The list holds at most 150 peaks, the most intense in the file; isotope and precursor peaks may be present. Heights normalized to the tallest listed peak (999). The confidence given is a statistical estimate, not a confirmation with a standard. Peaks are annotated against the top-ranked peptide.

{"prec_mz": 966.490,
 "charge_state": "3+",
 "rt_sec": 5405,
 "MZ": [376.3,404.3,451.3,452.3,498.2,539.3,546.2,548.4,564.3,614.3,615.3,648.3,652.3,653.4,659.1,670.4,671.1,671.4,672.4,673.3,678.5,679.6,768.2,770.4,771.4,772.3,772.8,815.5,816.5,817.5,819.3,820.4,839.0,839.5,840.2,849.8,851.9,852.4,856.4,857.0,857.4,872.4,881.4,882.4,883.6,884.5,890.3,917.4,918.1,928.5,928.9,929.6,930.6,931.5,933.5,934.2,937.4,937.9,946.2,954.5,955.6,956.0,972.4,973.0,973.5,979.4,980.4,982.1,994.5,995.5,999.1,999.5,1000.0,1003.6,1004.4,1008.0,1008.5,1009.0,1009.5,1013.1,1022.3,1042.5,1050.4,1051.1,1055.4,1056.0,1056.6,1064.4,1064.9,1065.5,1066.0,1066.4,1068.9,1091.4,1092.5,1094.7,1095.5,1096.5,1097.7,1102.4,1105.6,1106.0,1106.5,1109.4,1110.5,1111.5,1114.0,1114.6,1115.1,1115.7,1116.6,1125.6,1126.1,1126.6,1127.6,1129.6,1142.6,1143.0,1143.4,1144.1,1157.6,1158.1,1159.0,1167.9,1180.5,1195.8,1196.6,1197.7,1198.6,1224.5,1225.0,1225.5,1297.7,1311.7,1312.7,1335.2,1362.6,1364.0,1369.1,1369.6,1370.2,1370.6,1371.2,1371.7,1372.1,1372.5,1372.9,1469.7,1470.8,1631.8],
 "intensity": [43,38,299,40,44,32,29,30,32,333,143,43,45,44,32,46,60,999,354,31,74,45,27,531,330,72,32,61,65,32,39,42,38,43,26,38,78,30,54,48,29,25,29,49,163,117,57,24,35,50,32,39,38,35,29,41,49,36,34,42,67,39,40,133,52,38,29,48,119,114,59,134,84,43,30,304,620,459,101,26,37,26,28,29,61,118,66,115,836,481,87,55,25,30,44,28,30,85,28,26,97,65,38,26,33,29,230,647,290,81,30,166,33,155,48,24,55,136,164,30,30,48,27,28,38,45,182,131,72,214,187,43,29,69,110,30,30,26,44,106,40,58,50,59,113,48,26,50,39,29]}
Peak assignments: 376.3 b1; 451.3 y1; 452.3 y1 M+1; 539.3 b2; 614.3 y2; 615.3 y2 M+1; 652.3 b3; 671.4 y3; 672.4 y3 M+1; 770.4 y4; 771.4 y4 M+1; 881.4 b5; 883.6 y5; 884.5 y5 M+1; 994.5 b6; 1000.0 y16-H2O++; 1008.0 b16++; 1009.0 y16++; 1064.9 b17++; 1114.0 b18++; 1125.6 b7; 1143.0 b19++; 1196.6 b8; 1197.7 b8 M+1; 1224.5 b20++; 1311.7 b9; 1469.7 b11; 1470.8 b11 M+1
Top candidate: (tmtpro)-AYIDNLMADGTC(cam)QDAAIVGYK(tmtpro)
Chance of being right: 0.99
Calculated mass: 2896.4596 Da
Intensity explained: 45%
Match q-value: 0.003
From protein: Profilin-1 (PFN1, P07737)
Species: Homo sapiens
Specificity: one end was not made by the enzyme

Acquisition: The origin of the sample is Homo sapiens. Recorded for this sample: material: cultured cells; mixed conditions: mesothelioma patient-derived cell lines 7T, 8T, 13T and healthy primary control cells. Digestion of the proteins employed trypsin. Instrument: Orbitrap Fusion Lumos; fragmentation: CID. Fragment m/z values are accurate only to about 0.5.